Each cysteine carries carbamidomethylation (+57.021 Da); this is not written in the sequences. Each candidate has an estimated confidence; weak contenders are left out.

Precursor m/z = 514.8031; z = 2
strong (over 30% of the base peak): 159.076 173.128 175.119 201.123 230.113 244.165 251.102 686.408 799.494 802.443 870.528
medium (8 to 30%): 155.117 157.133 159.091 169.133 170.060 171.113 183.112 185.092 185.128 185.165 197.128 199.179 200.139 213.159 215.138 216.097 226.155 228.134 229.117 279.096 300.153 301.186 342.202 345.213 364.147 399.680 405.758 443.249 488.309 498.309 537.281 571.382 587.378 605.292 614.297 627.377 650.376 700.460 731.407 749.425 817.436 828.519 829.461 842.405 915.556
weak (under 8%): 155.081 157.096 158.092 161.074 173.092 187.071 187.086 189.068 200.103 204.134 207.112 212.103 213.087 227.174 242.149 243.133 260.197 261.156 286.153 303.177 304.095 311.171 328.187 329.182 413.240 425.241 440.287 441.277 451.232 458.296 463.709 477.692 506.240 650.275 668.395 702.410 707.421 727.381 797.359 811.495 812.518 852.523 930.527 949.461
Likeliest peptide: SAALDLLTPK, probability 0.99
Mods: none
Calculated mass: 1027.5914 Da
Share of listed intensity explained: 35%
Backbone bonds with an ion: 7 of 9
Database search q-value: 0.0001
Neutral mass: 1027.592 Da
What each peak is:
  159.08 b2
  244.17 y2
  686.41 y6
  870.53 y8
  230.11 b3
  799.49 y7
  345.21 y3
  571.38 y5
  300.15 internal ALD
  342.20 internal LDL
  226.16 y2-H2O
  443.25 internal DLLT
  668.40 y6-H2O
  440.29 y4-H2O
  413.24 internal ALDL
  458.30 y4
  852.52 y8-H2O
  328.19 y3-NH3
  212.10 b3-H2O

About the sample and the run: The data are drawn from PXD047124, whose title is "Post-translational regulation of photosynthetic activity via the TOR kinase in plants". The sample was sourced from Nicotiana benthamiana. Sample conditions: material: leaf; treatment: biotin labelling; time: 2 h; extract: streptavidin enrichment of biotinylated proteins. Peptides were produced with trypsin as the protease. Note that the data were acquired on Q Exactive with HCD fragmentation.